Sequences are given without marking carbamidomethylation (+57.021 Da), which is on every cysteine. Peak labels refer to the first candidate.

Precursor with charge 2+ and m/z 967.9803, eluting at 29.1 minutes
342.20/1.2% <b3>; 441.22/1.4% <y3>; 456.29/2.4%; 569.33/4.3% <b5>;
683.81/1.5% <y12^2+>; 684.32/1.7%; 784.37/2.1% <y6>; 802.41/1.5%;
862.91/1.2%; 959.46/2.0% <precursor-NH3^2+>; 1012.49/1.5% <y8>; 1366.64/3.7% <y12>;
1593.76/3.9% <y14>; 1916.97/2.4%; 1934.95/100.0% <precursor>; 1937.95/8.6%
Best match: VIEINPAGEDLSQQEHR 90%
Elemental formula: C81H131N25O30
Calculated monoisotopic mass: 1933.9494 Da
Protein: Probable coniferyl aldehyde dehydrogenase (calB, Q9A777)
Measured neutral mass: 1933.946 Da
Order not fixed by the main ion series: V1-E3, I4-N5, P6-E9, D10-L11, S12-Q14, E15-R17

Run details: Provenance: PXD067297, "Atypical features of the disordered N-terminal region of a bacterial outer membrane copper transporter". The sample was obtained from Caulobacter vibrioides NA1000. The sample: strain: NA1000; medium: PYE. Peptides were generated by digestion with trypsin. Instrument of acquisition: timsTOF Pro.